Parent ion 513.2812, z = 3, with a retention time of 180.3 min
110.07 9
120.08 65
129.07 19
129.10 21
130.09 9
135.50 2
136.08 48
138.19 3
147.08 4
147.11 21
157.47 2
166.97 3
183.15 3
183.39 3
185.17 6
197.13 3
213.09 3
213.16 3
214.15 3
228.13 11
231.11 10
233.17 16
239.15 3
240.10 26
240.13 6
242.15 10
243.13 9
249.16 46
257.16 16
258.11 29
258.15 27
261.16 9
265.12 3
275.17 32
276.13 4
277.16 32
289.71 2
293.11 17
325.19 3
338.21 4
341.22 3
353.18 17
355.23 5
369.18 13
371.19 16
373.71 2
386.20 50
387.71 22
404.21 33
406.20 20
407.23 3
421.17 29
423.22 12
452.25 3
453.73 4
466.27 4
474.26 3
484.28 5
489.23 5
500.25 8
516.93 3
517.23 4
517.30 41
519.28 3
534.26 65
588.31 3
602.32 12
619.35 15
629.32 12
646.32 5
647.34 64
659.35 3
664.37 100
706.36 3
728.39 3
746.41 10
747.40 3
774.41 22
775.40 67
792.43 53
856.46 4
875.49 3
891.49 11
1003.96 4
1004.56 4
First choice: LYEQLVQFIEQK
Posterior probability: 99%
PTMs: none
Precursor error: +1.9 ppm
Bonds covered: 10 of 11
Measured neutral mass: 1536.822 Da
Order not fixed by the main ion series: L1-Y2
Matched peaks: 147.11 y1 +K, 275.17 y2 +Q, 404.21 y3 +E, 517.30 y4 +I, 664.37 y5 +F, 792.43 y6 +Q, 891.49 y7 +V, 277.16 b2 +LY, 406.20 b3 +E, 534.26 b4 +Q, 647.34 b5 +L, 746.41 b6 +V, 129.10 y1-H2O, 130.09 y1-NH3, 257.16 y2-H2O, 258.15 y2-NH3, 386.20 y3-H2O, 774.41 y6-H2O, 775.40 y6-NH3, 387.71 y6-H2O++, 517.23 b4-NH3, 629.32 b5-H2O, 856.46 b7-H2O, 249.16 a2, 619.35 a5, 185.17 internal LV-CO, 213.16 internal LV, 214.15 internal QL-CO, 228.13 internal VQ, 233.17 internal FI-CO, 240.10 internal EQ-H2O, 242.15 internal QL, 243.13 internal IE, 258.11 internal EQ, 261.16 internal FI, 265.12 internal YE-CO, 276.13 internal QF, 293.11 internal YE, 341.22 internal QLV, 353.18 internal EQL-H2O, 371.19 internal EQL, 421.17 internal YEQ, 120.08 imm. F, 136.08 imm. Y

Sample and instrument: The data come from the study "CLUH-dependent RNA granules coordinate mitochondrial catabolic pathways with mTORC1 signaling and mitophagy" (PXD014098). The sample is from Mus musculus. The sample was digested using trypsin. Measured on Q Exactive (HCD).